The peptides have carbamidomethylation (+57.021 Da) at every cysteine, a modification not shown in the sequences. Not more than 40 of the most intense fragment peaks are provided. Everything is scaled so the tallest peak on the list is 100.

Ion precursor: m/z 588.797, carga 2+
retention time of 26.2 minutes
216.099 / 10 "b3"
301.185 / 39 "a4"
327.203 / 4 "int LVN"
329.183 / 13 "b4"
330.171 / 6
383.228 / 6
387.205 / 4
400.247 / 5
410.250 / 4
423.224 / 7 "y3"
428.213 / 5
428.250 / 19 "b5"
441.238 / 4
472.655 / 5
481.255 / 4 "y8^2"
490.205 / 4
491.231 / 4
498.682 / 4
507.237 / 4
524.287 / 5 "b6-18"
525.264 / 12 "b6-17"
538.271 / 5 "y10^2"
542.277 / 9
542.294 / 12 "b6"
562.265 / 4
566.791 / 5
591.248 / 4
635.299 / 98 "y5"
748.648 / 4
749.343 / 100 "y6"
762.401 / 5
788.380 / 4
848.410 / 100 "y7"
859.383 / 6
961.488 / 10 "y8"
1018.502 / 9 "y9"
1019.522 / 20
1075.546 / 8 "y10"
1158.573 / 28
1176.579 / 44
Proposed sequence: TGGLVNPDFQ(deam)K (0.98)
Matched intensity: 71% | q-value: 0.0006 | Protein: OAR protein (CCNA_00974, A0A0H3C6X0) | Location: 1027-1037 | Observed mass: 1175.579 Da

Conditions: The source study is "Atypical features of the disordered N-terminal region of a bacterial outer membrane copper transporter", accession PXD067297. Material from Caulobacter vibrioides NA1000 was analysed. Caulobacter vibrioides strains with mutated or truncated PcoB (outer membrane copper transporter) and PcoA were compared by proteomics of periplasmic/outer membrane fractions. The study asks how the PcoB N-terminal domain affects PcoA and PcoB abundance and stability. Conditions of this sample: strain: NA1000; medium: PYE. The digest was prepared with trypsin. Data were collected on timsTOF Pro.